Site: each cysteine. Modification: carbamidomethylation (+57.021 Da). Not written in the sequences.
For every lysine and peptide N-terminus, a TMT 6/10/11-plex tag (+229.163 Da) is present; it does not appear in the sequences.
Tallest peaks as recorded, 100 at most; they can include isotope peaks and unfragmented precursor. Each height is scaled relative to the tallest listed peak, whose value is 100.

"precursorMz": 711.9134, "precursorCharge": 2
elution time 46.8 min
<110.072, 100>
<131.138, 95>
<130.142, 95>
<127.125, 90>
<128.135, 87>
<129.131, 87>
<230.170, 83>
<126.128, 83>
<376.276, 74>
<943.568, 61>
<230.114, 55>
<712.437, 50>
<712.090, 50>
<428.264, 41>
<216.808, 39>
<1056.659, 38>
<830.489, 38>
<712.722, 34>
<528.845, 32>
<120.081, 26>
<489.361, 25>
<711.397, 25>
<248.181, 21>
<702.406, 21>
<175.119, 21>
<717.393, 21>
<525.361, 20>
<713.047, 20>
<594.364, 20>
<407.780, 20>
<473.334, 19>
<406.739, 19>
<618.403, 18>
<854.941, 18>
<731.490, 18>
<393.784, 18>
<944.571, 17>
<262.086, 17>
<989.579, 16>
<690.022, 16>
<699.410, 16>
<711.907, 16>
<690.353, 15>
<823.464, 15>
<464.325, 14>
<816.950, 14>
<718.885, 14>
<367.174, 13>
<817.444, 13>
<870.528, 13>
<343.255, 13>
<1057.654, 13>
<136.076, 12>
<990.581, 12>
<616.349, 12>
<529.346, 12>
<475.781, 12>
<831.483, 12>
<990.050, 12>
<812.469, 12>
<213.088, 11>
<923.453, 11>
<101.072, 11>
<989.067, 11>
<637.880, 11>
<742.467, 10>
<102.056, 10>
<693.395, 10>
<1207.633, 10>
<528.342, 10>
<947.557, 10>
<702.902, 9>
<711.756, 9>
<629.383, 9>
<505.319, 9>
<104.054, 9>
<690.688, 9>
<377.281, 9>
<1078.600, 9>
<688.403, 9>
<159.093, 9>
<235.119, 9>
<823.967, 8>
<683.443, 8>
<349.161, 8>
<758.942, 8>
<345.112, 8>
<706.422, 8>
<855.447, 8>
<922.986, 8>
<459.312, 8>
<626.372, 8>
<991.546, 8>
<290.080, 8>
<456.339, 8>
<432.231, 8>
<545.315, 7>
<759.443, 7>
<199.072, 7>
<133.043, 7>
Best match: SDIATILIHPN
Match confidence: confident
Modifications: only the fixed ones
Error: +2.9 ppm
Bonds covered: 8 of 10
Source protein: Serine protease HTRA3 (Htra3, D3ZA76)
Position in protein: 232-242
Protein's organism: Rattus norvegicus
Residues the ladder does not order: S1-D2, P10-N11
Explained peaks: imm. H 110.072; tag reporter 126.128; tag reporter 127.125; tag reporter 128.135; tag reporter 129.131; tag reporter 130.142; tag reporter 131.138; y(2)-NH3 213.088; y(2) 230.114; intact tag 230.170; y(3)-H2O 349.161; y(3) 367.174; b(2) 432.231; b(3) 545.315; b(4) 616.349; y(6) 706.422; b(5) 717.393; b(6)-H2O 812.469; b(6) 830.489; b(7) 943.568; b(7) M+1 944.571; b(8) 1056.659; b(8) M+1 1057.654

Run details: Sample from Rattus norvegicus. The peptides come from proteins digested with trypsin. Data were collected with HCD fragmentation on Q Exactive HF.